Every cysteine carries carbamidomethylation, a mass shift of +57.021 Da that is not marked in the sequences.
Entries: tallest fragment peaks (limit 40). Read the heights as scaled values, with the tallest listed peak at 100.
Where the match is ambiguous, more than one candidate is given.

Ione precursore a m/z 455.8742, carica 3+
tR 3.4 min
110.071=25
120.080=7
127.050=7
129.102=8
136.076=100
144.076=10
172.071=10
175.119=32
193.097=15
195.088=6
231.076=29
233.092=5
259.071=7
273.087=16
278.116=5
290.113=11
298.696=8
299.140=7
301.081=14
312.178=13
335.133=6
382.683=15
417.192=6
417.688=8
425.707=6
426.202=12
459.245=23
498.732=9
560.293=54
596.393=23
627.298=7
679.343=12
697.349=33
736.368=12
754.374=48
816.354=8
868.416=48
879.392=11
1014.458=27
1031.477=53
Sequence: NGYYNGHTFHR, high
Modified residues: none
Monoisotopic mass: 1364.6010 Da
Backbone bonds with an ion: 9 of 10
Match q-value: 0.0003
Peaks accounted for:
ion	m/z
imm. H	110.071
imm. F	120.080
imm. Y	136.076
a2	144.076
b2	172.071
y1	175.119
int. GH	195.088
y2	312.178
b3	335.133
y7-H2O++	425.707
y7-NH3++	426.202
y3	459.245
y4	560.293
y5-H2O	679.343
y5	697.349
y6-H2O	736.368
y6	754.374
y7	868.416
y8-NH3	1014.458
y8	1031.477

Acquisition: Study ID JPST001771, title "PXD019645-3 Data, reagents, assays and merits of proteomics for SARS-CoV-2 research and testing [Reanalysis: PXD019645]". Experimental condition: material: cells. Digest: trypsin. Instrument for these spectra: Orbitrap Fusion Lumos.